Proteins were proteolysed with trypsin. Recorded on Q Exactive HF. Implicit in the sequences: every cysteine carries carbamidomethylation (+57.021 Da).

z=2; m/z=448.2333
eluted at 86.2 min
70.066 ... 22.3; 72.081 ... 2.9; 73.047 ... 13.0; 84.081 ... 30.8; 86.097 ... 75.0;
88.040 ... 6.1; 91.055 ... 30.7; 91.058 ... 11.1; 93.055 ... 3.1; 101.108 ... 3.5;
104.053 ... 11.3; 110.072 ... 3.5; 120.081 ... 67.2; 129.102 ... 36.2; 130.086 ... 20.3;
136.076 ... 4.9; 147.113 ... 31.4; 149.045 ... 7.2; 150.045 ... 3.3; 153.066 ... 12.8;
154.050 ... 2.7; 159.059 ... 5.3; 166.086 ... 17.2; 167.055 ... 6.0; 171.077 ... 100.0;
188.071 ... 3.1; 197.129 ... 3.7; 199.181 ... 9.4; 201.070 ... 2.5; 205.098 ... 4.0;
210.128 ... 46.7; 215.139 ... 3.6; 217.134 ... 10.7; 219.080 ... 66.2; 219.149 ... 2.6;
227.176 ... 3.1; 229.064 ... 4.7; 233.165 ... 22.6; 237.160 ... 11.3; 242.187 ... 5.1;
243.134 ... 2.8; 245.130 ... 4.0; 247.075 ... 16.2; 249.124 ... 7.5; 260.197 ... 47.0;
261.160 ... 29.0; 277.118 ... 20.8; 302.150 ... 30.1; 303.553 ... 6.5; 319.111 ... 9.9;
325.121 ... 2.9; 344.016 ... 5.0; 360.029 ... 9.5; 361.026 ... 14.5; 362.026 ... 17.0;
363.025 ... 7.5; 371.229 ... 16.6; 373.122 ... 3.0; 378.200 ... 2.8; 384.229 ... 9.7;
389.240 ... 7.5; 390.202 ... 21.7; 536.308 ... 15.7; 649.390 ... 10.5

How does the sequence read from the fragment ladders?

Taking the precursor at m/z 448.2333 with its charge of 2+, we get a neutral mass of 894.452 Da.

With water plus a proton (19.018) as the starting point, the y ladder from the C-terminus reads:
y1 147.113: +128.095 = K
y2 260.197: +113.084 = L/I
y3 389.240: +129.043 = E
y4 536.308: +147.068 = F
y5 649.390: +113.082 = L/I
Step from the last y ion to MH+: 246.07 = a mass that would fit D + M

Putting the steps together: [246.07 Da]LFELK. This is not a full sequence. L stands for leucine or isoleucine, which have the same mass.

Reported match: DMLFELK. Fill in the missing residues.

DM weighs 246.067, for the gap of 246.07.
Calculated mass 894.452 Da; observed 894.452 Da.

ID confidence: 0.99
What each peak is:
* 147.113 = y_1+
* 260.197 = y_2+
* 389.240 = y_3+
* 536.308 = y_4+
* 649.390 = y_5+
* 247.075 = b_2+
* 129.102 = y_1-H2O+
* 130.086 = y_1-NH3+
* 242.187 = y_2-H2O+
* 371.229 = y_3-H2O+
* 229.064 = b_2-H2O+
* 88.040 = a_1+
* 219.080 = a_2+
* 390.202 = int(LFE)
* 84.081 = imm. K-NH3
* 86.097 = imm. L/I
* 101.108 = imm. K
* 104.053 = imm. M
* 120.081 = imm. F